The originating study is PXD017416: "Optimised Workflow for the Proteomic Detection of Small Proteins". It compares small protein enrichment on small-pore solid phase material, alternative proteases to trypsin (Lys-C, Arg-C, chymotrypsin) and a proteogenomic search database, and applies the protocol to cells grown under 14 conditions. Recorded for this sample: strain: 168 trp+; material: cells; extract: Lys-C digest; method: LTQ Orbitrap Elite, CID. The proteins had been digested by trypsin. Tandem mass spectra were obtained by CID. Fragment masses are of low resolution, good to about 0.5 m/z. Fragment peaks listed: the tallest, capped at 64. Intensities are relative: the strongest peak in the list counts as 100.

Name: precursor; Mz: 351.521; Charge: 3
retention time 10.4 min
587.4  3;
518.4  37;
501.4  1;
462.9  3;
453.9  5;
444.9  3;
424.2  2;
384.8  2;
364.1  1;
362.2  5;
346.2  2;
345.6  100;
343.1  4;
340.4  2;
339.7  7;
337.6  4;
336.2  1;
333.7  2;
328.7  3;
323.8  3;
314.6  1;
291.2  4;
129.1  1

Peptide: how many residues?
Its length is 10 residues.

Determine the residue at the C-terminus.
K (lysine).

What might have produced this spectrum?
QGVRYSAGSK
How sure: almost certain, 99%

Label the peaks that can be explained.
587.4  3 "b5-NH3";
518.4  37 "?";
501.4  1 "?";
462.9  3 "y9²⁺";
453.9  5 "?";
444.9  3 "?";
424.2  2 "?";
384.8  2 "y7²⁺";
364.1  1 "?";
362.2  5 "y4";
346.2  2 "b6²⁺";
345.6  100 "precursor-H2O³⁺";
343.1  4 "?";
340.4  2 "?";
339.7  7 "?";
337.6  4 "?";
336.2  1 "?";
333.7  2 "?";
328.7  3 "?";
323.8  3 "?";
314.6  1 "?";
291.2  4 "y3";
129.1  1 "?"